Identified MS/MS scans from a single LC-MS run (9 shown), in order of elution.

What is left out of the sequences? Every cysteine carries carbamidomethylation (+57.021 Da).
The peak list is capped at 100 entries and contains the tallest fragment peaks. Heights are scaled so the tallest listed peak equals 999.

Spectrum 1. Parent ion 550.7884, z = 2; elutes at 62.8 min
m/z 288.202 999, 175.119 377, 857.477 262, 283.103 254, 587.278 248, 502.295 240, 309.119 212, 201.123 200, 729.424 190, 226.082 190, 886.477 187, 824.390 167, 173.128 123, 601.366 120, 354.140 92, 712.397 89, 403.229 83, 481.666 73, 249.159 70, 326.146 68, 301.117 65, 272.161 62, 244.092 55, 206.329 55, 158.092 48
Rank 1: ENGAQVVDIR (prob. 0.99)
Fragment matches: 158.092 y1-17, 175.119 y1, 226.082 b2-18, 244.092 b2, 283.103 b3-18, 288.202 y2, 301.117 b3, 354.140 b4-18, 403.229 y3, 502.295 y4, 601.366 y5, 712.397 y6-17, 729.424 y6, 857.477 y8

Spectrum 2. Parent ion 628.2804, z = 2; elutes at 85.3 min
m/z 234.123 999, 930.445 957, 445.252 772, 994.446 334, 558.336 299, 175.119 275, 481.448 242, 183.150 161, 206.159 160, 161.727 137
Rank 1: NFCEM(+15.99)IGVNR (prob. 0.90)
Fragment matches: 175.119 y1, 234.123 a2, 445.252 y4, 558.336 y5, 930.445 y8-64, 994.446 y8

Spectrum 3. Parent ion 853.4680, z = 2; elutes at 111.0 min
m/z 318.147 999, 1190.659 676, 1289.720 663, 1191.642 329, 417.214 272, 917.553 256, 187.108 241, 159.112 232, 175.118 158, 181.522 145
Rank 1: SVMVVSADVYRPAAIK (prob. 0.90)
Fragment matches: 159.112 a2, 187.108 b2, 318.147 b3, 417.214 b4, 917.553 y8, 1190.659 y11, 1289.720 y12

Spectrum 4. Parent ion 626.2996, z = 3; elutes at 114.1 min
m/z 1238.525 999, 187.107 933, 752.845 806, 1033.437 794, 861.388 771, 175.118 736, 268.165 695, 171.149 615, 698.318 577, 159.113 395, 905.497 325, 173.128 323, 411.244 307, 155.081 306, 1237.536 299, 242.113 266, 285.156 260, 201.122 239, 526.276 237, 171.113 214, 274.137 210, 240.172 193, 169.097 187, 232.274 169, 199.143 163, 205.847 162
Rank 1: VSVSPGIGFGDYGDDHVR (prob. 0.99)
Fragment matches: 155.081 int. PG, 159.113 a2, 169.097 b2-18, 171.113 int. GI, 175.118 y1, 187.107 b2, 242.113 int. SPG, 268.165 b3-18, 411.244 y3, 526.276 y4, 698.318 y6, 752.845 y14^2, 861.388 y7, 1033.437 y9, 1237.536 y11

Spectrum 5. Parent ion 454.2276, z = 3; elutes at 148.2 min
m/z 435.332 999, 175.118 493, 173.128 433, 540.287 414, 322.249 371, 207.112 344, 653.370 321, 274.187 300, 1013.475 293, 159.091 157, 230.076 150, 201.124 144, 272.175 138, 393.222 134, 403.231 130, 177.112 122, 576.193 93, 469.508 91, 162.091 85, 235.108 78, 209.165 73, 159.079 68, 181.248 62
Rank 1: FSIDNMLHEVR (prob. 0.99)
Fragment matches: 173.128 int. SI-28, 175.118 y1, 201.124 int. SI, 207.112 a2, 230.076 int. DN, 235.108 b2, 274.187 y2, 403.231 y3, 540.287 y4, 653.370 y5, 1013.475 y8

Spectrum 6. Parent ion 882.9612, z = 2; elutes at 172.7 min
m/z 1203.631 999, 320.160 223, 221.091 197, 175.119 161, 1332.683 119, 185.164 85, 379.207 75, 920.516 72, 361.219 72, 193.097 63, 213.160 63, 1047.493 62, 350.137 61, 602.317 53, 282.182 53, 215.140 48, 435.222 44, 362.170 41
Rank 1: GYVLEPGESLVIEGFR (prob. 0.90)
Fragment matches: 175.119 y1, 185.164 int. VL-28, 193.097 a2, 213.160 int. VL, 221.091 b2, 320.160 b3, 379.207 y3, 602.317 y11^2, 920.516 y8, 1203.631 y11, 1332.683 y12

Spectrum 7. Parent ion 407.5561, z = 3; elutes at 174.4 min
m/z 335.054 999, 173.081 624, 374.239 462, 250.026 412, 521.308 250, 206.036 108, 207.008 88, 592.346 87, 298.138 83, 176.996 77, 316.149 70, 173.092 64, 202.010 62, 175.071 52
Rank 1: DSILEAAFGGIK (prob. 0.90)
Fragment matches: 175.071 a2, 298.138 b3-18, 316.149 b3, 374.239 y4, 521.308 y5, 592.346 y6

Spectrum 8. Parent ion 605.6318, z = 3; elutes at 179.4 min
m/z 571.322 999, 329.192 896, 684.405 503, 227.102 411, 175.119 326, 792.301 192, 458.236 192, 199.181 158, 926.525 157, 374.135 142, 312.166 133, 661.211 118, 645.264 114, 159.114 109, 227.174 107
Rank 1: EDFGDDLPEIILEPGR (prob. 0.90)
Fragment matches: 175.119 y1, 199.181 int. II-28, 227.102 int. PE, 227.174 int. II, 312.166 y3-17, 329.192 y3, 374.135 b3-18, 458.236 y4, 571.322 y5, 661.211 b6-18, 684.405 y6, 792.301 b7, 926.525 y8

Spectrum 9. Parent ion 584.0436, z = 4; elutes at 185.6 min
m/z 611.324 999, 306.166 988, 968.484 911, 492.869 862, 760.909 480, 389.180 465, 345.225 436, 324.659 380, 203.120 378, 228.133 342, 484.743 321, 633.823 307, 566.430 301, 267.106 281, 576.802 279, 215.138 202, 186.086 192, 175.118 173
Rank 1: M(+15.99)GAEAVHELLNAIDLEHEIGR (prob. 0.90)
Fragment matches: 175.118 y1, 186.086 int. NA, 228.133 int. LN, 267.106 int. HE, 306.166 y5^2, 345.225 y3, 484.743 y8^2, 576.802 y10^2, 611.324 y5, 633.823 y11^2, 968.484 y8

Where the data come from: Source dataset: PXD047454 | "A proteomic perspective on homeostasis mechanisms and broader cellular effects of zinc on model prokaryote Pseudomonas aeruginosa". The sample comes from Pseudomonas aeruginosa PAO1. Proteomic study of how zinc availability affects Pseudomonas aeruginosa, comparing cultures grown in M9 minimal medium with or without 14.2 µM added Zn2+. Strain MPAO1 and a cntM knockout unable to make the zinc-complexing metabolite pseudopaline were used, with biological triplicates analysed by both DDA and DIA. Digestion was done with trypsin. MS used: Q Exactive.